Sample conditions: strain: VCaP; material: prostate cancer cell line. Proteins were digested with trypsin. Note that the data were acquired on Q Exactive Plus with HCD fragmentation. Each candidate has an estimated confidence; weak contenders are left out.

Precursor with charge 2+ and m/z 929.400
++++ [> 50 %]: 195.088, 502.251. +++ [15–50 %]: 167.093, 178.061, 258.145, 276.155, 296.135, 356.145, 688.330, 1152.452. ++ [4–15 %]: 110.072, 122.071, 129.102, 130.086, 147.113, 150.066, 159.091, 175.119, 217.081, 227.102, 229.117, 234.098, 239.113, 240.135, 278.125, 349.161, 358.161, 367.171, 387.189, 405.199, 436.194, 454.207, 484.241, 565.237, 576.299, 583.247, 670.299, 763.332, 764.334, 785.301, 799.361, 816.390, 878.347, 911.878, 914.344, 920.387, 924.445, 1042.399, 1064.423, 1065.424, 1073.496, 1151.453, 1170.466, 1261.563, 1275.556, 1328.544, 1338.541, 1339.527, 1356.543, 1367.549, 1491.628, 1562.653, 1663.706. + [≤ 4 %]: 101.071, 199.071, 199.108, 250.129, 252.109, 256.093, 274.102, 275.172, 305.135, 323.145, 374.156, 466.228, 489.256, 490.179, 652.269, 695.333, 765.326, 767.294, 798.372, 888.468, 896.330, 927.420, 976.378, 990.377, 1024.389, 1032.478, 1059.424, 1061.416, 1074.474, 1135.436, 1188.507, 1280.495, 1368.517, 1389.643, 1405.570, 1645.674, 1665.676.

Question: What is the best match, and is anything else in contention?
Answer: {"GHTASESDEQQWPEEK": "99%"}

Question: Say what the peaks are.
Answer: imm Q at 101.071, imm H at 110.072, y1-18 at 129.102, y1-17 at 130.086, y1 at 147.113, imm W at 159.091, a2 at 167.093, b2 at 195.088, int SE-18 at 199.071, int PE-28 at 199.108, int SE at 217.081, int PE at 227.102, int HT at 239.113, y2-18 at 258.145, y2 at 276.155, b3-18 at 278.125, b3 at 296.135, b4-18 at 349.161, int PEE at 356.145, b4 at 367.171, y3-18 at 387.189, y3 at 405.199, b5-18 at 436.194, b5 at 454.207, y4-18 at 484.241, y4 at 502.251, b6-18 at 565.237, b6 at 583.247, b7-18 at 652.269, y5 at 688.330, b8-18 at 767.294, b8 at 785.301, y6-18 at 798.372, y6-17 at 799.361, y6 at 816.390, b9-18 at 896.330, b9 at 914.344, parent-18^2 at 920.387, y7-17 at 927.420, b10-18 at 1024.389, b10 at 1042.399, y8 at 1073.496, b11-18 at 1152.452, b11 at 1170.466, y9 at 1188.507, y10 at 1275.556, a12 at 1328.544, b12-18 at 1338.541, b12-17 at 1339.527, b12 at 1356.543, y12 at 1491.628, y13 at 1562.653, y14-18 at 1645.674, y14 at 1663.706

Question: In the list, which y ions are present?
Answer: y1, y2, y3, y4, y5, y6, y8, y9, y10, y12, y13 and y14.

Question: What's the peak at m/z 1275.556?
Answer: m/z: 1275.556 | Ion: y10 | Description: the last 10 residues (SDEQQWPEEK), charge 1+

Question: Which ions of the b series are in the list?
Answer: b2, b3, b4, b5, b6, b8, b9, b10, b11 and b12.

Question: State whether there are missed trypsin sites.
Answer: No missed sites.